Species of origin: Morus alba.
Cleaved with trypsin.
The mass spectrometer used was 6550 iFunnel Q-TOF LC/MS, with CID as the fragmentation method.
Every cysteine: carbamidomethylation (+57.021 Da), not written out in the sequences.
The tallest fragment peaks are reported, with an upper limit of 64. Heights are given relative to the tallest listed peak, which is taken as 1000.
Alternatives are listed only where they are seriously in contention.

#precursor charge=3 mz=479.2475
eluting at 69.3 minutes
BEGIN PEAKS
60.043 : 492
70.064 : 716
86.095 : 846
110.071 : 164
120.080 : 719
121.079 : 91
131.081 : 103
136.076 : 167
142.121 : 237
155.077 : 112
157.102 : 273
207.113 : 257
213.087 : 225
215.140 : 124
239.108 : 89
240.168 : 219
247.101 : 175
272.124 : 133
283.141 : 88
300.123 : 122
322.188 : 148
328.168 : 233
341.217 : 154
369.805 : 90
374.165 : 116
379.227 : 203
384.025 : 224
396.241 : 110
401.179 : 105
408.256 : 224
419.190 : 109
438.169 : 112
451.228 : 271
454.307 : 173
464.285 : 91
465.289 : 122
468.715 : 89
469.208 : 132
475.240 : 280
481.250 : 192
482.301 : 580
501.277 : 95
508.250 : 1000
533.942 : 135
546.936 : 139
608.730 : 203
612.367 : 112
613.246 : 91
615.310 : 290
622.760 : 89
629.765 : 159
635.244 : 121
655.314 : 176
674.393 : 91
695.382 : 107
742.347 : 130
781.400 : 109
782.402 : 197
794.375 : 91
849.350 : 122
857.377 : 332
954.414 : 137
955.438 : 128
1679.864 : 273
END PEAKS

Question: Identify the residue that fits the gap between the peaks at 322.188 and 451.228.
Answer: The separation is 129.040, consistent with glutamate (E) at residue mass 129.043.

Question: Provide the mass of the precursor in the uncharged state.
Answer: Applying (m/z − 1.00728) × 3 yields 1434.721 Da.

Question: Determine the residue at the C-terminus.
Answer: Arginine (R).

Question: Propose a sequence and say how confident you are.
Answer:
  LTGPIPDSFGEFR	99%

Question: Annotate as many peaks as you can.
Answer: 508.25: y4, 86.10: L/I immonium, 120.08: F immonium, 70.06: P immonium, 482.30: b5, 60.04: S immonium, 857.38: y7, 451.23: y3, 328.17: y5 2+, 213.09: int. PD, 655.31: y5, 322.19: y2, 954.41: y8, 469.21: y8-NH3 2+, 742.35: y6, 215.14: b2, 781.40: b8, 464.29: b5-H2O, 468.72: y8-H2O 2+